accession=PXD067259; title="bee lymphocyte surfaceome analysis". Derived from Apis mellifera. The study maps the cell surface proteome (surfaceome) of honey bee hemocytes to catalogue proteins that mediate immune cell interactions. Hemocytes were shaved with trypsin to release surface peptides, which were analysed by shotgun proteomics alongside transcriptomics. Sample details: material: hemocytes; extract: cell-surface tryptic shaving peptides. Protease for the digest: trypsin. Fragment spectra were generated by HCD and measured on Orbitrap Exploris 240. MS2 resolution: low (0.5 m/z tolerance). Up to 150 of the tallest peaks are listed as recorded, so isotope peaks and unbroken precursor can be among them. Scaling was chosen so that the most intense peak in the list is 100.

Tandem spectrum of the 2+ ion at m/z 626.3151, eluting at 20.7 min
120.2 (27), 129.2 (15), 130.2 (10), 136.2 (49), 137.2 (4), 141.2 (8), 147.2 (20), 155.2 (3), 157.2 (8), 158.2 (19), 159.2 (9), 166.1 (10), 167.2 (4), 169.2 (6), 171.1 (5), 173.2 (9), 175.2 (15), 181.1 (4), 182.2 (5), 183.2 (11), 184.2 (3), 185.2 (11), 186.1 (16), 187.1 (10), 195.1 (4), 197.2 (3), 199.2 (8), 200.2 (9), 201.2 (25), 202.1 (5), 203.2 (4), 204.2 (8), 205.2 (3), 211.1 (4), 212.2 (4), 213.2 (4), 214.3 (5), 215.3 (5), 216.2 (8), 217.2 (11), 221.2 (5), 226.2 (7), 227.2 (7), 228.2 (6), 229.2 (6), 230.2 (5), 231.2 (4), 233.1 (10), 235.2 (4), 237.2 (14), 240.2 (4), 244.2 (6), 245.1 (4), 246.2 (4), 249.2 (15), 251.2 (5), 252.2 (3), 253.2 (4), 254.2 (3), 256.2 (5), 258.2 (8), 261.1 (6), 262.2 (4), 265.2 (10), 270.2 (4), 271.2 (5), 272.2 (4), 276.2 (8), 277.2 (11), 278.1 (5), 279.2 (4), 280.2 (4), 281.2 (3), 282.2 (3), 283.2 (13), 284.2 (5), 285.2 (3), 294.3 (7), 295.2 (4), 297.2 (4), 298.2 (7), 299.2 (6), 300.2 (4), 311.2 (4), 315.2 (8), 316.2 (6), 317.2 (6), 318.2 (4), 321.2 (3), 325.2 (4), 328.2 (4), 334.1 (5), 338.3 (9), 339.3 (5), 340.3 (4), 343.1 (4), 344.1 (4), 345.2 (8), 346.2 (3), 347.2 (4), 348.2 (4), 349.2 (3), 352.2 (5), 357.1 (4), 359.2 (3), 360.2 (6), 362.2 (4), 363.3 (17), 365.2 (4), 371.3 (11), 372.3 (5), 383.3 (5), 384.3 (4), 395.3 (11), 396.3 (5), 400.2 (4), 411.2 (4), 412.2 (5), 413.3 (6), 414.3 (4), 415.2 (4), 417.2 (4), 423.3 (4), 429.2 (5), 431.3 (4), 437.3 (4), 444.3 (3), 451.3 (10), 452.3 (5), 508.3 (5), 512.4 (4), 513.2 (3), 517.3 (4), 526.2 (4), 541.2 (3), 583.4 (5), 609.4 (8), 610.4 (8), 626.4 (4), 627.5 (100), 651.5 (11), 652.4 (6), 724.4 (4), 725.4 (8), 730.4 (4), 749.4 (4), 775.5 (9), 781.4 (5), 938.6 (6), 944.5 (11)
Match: NAENVDTITFK
Estimated confidence: 99%
Elemental formula: C54H86N14O20 | Precursor mass error: +1.1 ppm | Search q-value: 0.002 | Organism: Apis mellifera | Precursor neutral mass: 1250.616 Da
Assigned peaks:
y1+ 147.2
y2+ 294.3
y3+ 395.3
y4+ 508.3
y5+ 609.4
y6+ 724.4
b2+ 186.1
b3+ 315.2
b4+ 429.2
y2-H2O+ 276.2
b3-H2O+ 297.2
b3-NH3+ 298.2
b4-H2O+ 411.2
a2+ 158.2
imm F 120.2